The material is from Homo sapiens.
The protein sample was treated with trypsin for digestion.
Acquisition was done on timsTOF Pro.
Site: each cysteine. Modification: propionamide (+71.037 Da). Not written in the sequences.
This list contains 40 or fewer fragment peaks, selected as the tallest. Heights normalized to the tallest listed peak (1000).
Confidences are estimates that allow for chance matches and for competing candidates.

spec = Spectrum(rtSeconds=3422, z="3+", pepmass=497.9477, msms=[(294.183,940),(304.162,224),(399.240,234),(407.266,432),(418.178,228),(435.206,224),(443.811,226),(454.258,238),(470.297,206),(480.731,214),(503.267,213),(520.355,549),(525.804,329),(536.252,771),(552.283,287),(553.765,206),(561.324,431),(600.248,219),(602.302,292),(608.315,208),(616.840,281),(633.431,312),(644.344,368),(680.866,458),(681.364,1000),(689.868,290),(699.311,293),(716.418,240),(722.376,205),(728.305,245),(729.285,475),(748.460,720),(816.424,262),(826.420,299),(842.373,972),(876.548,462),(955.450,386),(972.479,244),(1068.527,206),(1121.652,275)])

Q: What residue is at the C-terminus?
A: K = lysine.

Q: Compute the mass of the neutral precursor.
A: It is 1490.821 Da, since (m/z − 1.00728) × 3 gives that value.

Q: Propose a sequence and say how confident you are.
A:
#1 LQEACKDILLFK (prob. 99%)

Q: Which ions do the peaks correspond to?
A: 294.18 is y2 +FK, 407.27 is y3 +L, 520.36 is y4 +L, 633.43 is y5 +I, 748.46 is y6 +D, 876.55 is y7 +K, 525.80 is y8 2+ +C, 1121.65 is y9 +A, 561.32 is y9 2+, 689.87 is y11 2+ +QE, 972.48 is b8, 616.84 is y10-H2O 2+, 680.87 is y11-H2O 2+, 681.36 is y11-NH3 2+, 842.37 is b7-NH3, 955.45 is b8-NH3, 1068.53 is b9-NH3, 418.18 is CKD internal, 470.30 is KDIL internal

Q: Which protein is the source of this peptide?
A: cAMP-dependent protein kinase type II-alpha regulatory subunit (PRKAR2A, P13861), residues 130 to 141; it is shared, with other genes numbering 1.

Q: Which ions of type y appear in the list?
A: y2, y3, y4, y5, y6, y7, y8, y9 and y11.